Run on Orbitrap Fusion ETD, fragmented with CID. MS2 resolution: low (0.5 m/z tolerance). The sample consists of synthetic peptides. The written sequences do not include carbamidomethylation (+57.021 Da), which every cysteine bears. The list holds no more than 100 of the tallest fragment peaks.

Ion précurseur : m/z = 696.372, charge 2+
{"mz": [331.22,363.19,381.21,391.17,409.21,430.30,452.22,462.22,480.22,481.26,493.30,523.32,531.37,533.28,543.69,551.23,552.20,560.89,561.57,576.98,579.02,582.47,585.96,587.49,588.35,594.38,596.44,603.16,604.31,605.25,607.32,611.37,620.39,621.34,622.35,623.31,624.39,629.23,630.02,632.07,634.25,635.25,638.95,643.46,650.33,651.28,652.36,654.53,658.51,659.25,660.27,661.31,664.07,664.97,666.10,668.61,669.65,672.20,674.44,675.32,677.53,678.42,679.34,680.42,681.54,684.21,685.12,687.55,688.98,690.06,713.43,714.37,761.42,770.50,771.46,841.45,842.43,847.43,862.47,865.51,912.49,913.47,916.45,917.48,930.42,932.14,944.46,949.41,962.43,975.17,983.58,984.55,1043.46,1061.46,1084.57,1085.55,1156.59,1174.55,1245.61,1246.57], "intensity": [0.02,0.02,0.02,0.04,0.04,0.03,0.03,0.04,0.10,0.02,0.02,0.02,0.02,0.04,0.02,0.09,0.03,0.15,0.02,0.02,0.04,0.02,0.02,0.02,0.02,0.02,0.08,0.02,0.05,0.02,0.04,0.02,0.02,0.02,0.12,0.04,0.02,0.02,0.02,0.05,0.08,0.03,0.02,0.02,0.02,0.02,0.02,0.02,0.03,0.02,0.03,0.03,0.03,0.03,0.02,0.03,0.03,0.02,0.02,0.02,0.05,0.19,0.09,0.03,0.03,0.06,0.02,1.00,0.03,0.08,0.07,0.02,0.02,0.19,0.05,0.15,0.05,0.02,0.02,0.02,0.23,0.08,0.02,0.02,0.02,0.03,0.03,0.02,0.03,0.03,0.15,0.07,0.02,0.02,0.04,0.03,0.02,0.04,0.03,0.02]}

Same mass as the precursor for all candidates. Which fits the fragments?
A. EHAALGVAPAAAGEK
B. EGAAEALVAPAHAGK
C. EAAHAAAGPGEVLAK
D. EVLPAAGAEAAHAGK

Answer: C

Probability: 90%
Matched peaks: 687.55 (p-H2O++), 912.49 (y10), 770.50 (y8), 841.45 (y9), 983.58 (y11), 560.89 (y12++), 622.35 (b7), 480.22 (b5), 679.34 (b8), 551.23 (b6), 913.47 (y10 isotope), 713.43 (y7), 984.55 (y11 isotope), 771.46 (y8 isotope), 842.43 (y9 isotope), 604.31 (b7-H2O), 462.22 (b5-H2O), 409.21 (b4), 623.31 (b7 isotope), 391.17 (b4-H2O), 1174.55 (b13), 533.28 (b6-H2O), 552.20 (b6 isotope), 1245.61 (b14), 944.46 (b11-H2O), 680.42 (b8 isotope), 962.43 (b11), 452.22 (a5), 430.30 (y4), 1061.46 (b12), 481.26 (b5 isotope), 605.25 (b7-H2O isotope), 1246.57 (b14 isotope), 714.37 (y7 isotope)